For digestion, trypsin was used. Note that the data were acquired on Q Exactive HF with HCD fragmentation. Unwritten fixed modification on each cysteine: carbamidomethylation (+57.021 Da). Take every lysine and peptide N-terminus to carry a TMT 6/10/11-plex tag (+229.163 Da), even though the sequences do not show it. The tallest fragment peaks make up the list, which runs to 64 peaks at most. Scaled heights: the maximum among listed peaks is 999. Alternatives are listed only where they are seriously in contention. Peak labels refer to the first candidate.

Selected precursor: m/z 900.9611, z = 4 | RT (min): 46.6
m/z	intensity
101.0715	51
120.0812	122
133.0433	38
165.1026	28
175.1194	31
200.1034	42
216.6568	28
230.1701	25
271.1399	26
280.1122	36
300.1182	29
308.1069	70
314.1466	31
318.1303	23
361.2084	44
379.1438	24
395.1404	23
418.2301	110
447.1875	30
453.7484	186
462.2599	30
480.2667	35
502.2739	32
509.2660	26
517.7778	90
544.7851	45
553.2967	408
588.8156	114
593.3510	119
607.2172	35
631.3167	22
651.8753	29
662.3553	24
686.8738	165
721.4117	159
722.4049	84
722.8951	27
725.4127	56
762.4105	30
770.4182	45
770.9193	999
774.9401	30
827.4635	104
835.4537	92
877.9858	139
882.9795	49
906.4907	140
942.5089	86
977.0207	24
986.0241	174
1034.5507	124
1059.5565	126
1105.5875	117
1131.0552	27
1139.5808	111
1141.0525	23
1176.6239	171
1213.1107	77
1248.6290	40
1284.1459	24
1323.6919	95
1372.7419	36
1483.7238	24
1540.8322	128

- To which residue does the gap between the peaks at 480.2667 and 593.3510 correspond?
  Peak-to-peak difference 113.0843; matches leucine or isoleucine (L/I), residue mass 113.0841.

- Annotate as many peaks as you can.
  175.1194	y1
502.2739	y4
631.3167	y5
1372.7419	y10
686.8738	y10++
1540.8322	y12
770.9193	y12++
827.4635	y13++
877.9858	y14++
942.5089	y15++
986.0241	y16++
1059.5565	y17++
1139.5808	y18++
1213.1107	y19++
1248.6290	y20++
1284.1459	y21++
480.2667	b2
593.3510	b3
721.4117	b4
835.4537	b5
906.4907	b6
1034.5507	b7
1105.5875	b8
1176.6239	b9
1323.6919	b10
1483.7238	b11
762.4105	y12-NH3++
977.0207	y16-H2O++
1131.0552	y18-NH3++
462.2599	b2-H2O
200.1034	internal-AQ
271.1399	internal-AQA
280.1122	internal-FC-CO
300.1182	internal-SET-H2O
308.1069	internal-FC
314.1466	internal-QNA
318.1303	internal-SET
379.1438	internal-AFC
395.1404	internal-CFS
101.0715	Q immonium
120.0812	F immonium
133.0433	C(cam) immonium
230.1701	intact tag

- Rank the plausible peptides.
  1) YSIQNAQAAFCFSETIPAPTGKEEAQQR - 99%

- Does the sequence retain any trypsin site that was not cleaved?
  Yes: after K22 (1 in all).

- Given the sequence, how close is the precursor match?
  Taking 900.9594 as the calculated m/z, the error equals +1.9 ppm.

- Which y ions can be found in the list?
  y1, y4, y5, y10, y12, y13, y14, y15, y16, y17, y18, y19, y20 and y21.

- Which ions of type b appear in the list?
  b2, b3, b4, b5, b6, b7, b8, b9, b10 and b11.